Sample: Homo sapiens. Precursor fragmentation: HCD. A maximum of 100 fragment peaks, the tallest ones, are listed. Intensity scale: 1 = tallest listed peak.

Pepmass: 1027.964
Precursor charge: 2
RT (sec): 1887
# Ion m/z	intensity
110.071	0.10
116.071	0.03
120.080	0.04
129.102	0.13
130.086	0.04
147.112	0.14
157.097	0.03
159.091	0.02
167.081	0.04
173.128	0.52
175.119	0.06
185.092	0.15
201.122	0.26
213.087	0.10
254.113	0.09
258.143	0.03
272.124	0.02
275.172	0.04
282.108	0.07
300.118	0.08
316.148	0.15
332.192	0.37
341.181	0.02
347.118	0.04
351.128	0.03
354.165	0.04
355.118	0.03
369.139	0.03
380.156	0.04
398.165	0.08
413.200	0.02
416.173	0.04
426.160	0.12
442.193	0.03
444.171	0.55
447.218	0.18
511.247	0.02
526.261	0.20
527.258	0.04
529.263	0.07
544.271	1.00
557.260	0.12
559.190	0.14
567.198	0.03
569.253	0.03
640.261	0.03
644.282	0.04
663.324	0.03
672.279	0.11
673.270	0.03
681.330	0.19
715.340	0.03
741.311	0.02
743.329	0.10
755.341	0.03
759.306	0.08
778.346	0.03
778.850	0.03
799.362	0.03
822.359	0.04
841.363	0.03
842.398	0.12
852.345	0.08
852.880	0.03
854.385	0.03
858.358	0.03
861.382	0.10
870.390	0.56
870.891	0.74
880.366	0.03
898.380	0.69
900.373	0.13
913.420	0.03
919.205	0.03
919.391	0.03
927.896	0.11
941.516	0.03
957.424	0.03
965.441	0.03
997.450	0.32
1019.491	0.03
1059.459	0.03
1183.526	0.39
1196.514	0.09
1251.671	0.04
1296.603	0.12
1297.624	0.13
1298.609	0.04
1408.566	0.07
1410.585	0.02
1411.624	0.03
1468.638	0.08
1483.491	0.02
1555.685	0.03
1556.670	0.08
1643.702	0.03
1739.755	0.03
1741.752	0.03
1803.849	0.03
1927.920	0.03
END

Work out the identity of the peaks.
147.112 y1 +K
275.172 y2 +Q
332.192 y3 +G
447.218 y4 +N[+0.9840]
544.271 y5 +P
681.330 y6 +H
841.363 y7 +C[+57.0215]
898.380 y8 +G
997.450 y9 +V
1183.526 y10 +W
1296.603 y11 +I
1411.624 y12 +D
1468.638 y13 +G
1555.685 y14 +S
778.346 y14 2+
1739.755 y16 +PS
870.390 y16 2+
927.896 y17 2+ +D
201.122 b2 +SI
316.148 b3 +D
413.200 b4 +P
644.282 b7 +SSG
759.306 b8 +D
129.102 y1-H2O
130.086 y1-NH3
258.143 y2-NH3
861.382 y16-H2O 2+
919.391 y17-NH3 2+
569.253 b6-H2O
741.311 b8-H2O
854.385 b9-H2O
173.128 a2
157.097 int(VG)
167.081 int(PS-H2O)
185.092 int(PS)
213.087 int(DP)
254.113 int(PSS-H2O)
272.124 int(PSS)
282.108 int(DPS-H2O)
300.118 int(DPS)
347.118 int(SSGD)
355.118 int(GC[+57.0215]H)
398.165 int(PN[+0.9840]GQ)
444.171 int(PSSGD)
110.071 imm. H
159.091 imm. W
778.850 y14 2+ isotope
870.891 y16 2+ isotope

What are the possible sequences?
SIDPSSGDIWVGC[+57.0215]HPN[+0.9840]GQK
Posterior probability: 0.99
Lower-ranked matches: none

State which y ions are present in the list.
y1, y2, y3, y4, y5, y6, y7, y8, y9, y10, y11, y12, y13, y14, y16 and y17.